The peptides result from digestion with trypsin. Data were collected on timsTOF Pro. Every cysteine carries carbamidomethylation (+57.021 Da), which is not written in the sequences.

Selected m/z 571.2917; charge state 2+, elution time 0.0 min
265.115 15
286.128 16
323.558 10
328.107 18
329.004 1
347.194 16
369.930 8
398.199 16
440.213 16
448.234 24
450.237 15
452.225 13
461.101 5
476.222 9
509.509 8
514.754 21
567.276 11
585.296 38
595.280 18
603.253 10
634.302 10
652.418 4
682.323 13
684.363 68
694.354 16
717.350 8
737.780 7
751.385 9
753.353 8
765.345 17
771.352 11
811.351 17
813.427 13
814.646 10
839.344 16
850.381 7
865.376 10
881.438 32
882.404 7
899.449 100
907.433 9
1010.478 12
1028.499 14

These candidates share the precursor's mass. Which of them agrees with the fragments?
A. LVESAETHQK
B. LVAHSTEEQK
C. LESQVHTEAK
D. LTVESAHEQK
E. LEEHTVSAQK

Answer: C
Matches (b and y ions) = 2 for A, 3 for B, 10 for C, 2 for D and 4 for E.

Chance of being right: 0.99
Marked peaks: 347.194 (y(3)), 398.199 (b(7)++), 440.213 (b(4)-H2O), 448.234 (y(4)), 450.237 (y(8)++), 452.225 (SQVH internal), 514.754 (y(9)++), 585.296 (y(5)), 684.363 (y(6)), 694.354 (b(6)), 881.438 (y(8)-H2O), 899.449 (y(8)), 907.433 (b(8)-NH3), 1010.478 (y(9)-H2O), 1028.499 (y(9))